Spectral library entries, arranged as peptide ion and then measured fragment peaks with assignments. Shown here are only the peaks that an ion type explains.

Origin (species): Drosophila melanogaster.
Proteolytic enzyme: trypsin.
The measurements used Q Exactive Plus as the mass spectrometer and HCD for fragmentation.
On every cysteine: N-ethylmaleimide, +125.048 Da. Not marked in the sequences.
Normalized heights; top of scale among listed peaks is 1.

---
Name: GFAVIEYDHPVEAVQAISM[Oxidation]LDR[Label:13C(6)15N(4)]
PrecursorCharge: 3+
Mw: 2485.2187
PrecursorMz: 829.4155
mz_array: [177.102,185.128,205.097,228.134,276.134,300.154,347.208,375.203,413.239,460.292,471.241,480.246,488.287,545.199,560.274,583.308,617.332,647.306,679.324,696.391,714.844,760.390,767.428,796.411,831.427,853.925,863.925,895.488,935.456,959.485,967.977,990.972,999.977,1024.519,1032.477,1048.013,1056.519,1074.053,1106.053,1109.573,1129.591,1141.572,1258.636,1357.641,1390.757,1428.679,1454.756,1527.749]
intensity_array: [0.38,0.18,0.54,0.06,1.00,0.09,0.23,0.37,0.08,0.06,0.12,0.05,0.10,0.05,0.07,0.14,0.05,0.53,0.05,0.12,0.10,0.38,0.16,0.08,0.44,0.05,0.06,0.19,0.16,0.44,0.09,0.11,0.32,0.20,0.06,0.08,0.81,0.06,0.23,0.06,0.06,0.18,0.05,0.06,0.09,0.23,0.25,0.20]
assignment: ["a2","y1","b2","internal VQ","b3","y2","a4","b4","y3","a5","y8-H2O++","y8++","b5","internal EYDH","y4","y5-CH4SO","b6","y5","b12++","y6-CH4SO","b13++","y6","y7-CH4SO","y14++","y7","y15++","b16++","y8-CH4SO","y16++","y8","y17-CH4SO++","y17-H2O++","y17++","y18-CH4SO++","b9","y18-NH3++","y18++","y19-CH4SO++","y19++","y20-CH4SO++","y10","y20++","y11","b12","y13-CH4SO","b13","y13","b14"]
Estimated confidence: very strong, 99%

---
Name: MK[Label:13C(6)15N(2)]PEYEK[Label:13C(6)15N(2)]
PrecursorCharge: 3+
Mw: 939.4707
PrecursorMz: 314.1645
mz_array: [70.066,84.045,102.056,104.053,136.076,137.117,155.127,266.159,284.170,308.489,337.168,405.223,447.233,558.266,655.317,673.329]
intensity_array: [0.78,0.27,0.20,1.00,0.43,0.93,0.55,0.38,0.20,0.12,0.25,0.76,0.25,0.10,0.09,0.44]
assignment: ["immonium P","immonium E-H2O","immonium E","immonium M","immonium Y","y1-H2O","y1","y2-H2O","y2","prec-NH3+++","y5++","y6++","y3","y4-H2O","y5-H2O","y5"]
Estimated confidence: very strong, 99%

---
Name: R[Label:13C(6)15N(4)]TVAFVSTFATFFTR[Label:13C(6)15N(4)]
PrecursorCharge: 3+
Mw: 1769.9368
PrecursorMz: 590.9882
mz_array: [173.129,185.128,201.124,221.129,249.124,342.708,377.218,427.742,433.244,438.270,580.313,585.339,656.411,681.360,684.408,734.384,752.397,771.438,854.482,872.486,881.457,899.466,1000.515,1087.546]
intensity_array: [0.41,0.13,0.14,0.17,0.11,0.13,0.12,0.16,0.28,0.22,0.37,1.00,0.16,0.81,0.50,0.13,0.91,0.15,0.36,0.36,0.12,0.46,0.17,0.19]
assignment: ["internal TV-CO","y1","internal TV","internal TF-CO","internal TF","b6++","b7-H2O++","b8-H2O++","y3","b4","y4","b5","a6","y5","b6","y6-H2O","y6","b7","b8-H2O","b8","y7-H2O","y7","y8","y9"]
Estimated confidence: very strong, 99%